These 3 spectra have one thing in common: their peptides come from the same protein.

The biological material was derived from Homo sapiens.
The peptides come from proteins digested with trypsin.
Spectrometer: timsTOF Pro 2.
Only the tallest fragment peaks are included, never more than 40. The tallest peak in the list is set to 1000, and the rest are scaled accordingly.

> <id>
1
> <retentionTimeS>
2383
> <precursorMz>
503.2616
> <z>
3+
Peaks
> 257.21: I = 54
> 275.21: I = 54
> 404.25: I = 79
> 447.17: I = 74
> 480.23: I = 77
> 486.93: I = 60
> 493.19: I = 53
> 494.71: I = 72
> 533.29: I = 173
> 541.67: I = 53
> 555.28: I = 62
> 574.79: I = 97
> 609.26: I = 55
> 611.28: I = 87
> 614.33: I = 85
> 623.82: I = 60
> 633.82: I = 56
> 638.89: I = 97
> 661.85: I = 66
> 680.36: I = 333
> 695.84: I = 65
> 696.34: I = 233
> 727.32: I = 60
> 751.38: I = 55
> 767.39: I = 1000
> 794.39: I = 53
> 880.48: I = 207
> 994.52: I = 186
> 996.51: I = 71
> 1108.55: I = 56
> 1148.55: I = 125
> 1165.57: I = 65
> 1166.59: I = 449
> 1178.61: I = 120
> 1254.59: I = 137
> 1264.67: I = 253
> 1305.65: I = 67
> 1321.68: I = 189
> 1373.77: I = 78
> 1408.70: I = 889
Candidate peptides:
- VSGVGNNISFEEKK	99%
Fragment assignments:
* 767.39 = y6
* 1408.70 = y13
* 680.36 = y5
* 696.34 = y13-NH3^2
* 880.48 = y7
* 1321.68 = y12
* 994.52 = y8
* 533.29 = y4
* 1148.55 = y10-NH3
* 574.79 = y10-NH3^2
* 611.28 = b7-NH3
* 404.25 = y3
* 1165.57 = y10
* 695.84 = y13-H2O^2
* 623.82 = y11-H2O^2
* 1108.55 = y9

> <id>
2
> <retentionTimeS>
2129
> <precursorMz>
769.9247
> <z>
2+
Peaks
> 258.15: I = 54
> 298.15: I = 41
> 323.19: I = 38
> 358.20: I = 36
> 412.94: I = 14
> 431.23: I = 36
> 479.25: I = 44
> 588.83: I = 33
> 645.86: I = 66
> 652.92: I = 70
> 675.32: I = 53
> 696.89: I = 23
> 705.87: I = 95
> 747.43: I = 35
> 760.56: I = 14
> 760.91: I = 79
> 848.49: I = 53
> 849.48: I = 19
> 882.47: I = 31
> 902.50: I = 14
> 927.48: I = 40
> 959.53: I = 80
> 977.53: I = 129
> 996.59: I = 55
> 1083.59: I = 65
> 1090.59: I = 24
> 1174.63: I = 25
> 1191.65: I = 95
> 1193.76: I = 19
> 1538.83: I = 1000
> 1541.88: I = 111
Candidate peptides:
- FTVTLETKDKTQK	99%
Fragment assignments:
* 1538.83 = prec
* 977.53 = y8
* 1191.65 = y10
* 959.53 = y8-H2O
* 760.91 = prec-H2O^2
* 645.86 = y11^2
* 848.49 = y7
* 431.23 = b4-H2O
* 358.20 = y3-H2O
* 747.43 = y6
* 1174.63 = y10-NH3
* 1090.59 = y9
* 902.50 = b8-H2O

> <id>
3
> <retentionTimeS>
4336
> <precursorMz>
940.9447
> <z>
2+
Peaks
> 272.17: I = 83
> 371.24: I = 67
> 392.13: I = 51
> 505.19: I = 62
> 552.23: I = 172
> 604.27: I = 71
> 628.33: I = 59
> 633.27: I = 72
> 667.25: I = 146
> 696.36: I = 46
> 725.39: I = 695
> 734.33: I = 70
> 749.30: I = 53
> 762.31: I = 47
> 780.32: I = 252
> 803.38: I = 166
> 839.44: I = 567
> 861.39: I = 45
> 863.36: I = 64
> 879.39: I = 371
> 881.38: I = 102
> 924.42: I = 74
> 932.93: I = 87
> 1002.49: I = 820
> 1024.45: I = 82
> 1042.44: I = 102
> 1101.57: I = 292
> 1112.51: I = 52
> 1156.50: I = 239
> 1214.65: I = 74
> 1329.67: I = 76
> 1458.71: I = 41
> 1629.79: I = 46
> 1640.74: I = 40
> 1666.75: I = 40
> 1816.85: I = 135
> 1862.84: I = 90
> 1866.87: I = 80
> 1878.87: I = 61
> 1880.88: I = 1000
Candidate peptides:
- FQM[+15.9949]EDLVYNPEQVPR	99%
Fragment assignments:
* 1880.88 = prec
* 1002.49 = y8
* 725.39 = y6
* 839.44 = y7
* 879.39 = b7
* 1101.57 = y9
* 780.32 = b6
* 1156.50 = b9
* 803.38 = y13^2
* 667.25 = b5
* 1042.44 = b8
* 272.17 = y2
* 1024.45 = b8-H2O
* 1329.67 = y11
* 1214.65 = y10
* 371.24 = y3
* 505.19 = internal M[+15.9949]EDL
* 762.31 = b6-H2O
* 861.39 = b7-H2O
* 1458.71 = y12

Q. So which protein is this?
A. Alpha-2-macroglobulin-like protein 1 (A2ML1, A8K2U0).

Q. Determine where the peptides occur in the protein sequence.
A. FTVTLETKDKTQK (52-64), VSGVGNNISFEEKK (98-111), FQMEDLVYNPEQVPR (419-433).

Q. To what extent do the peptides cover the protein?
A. 42 of 1454 amino acid residues (3%).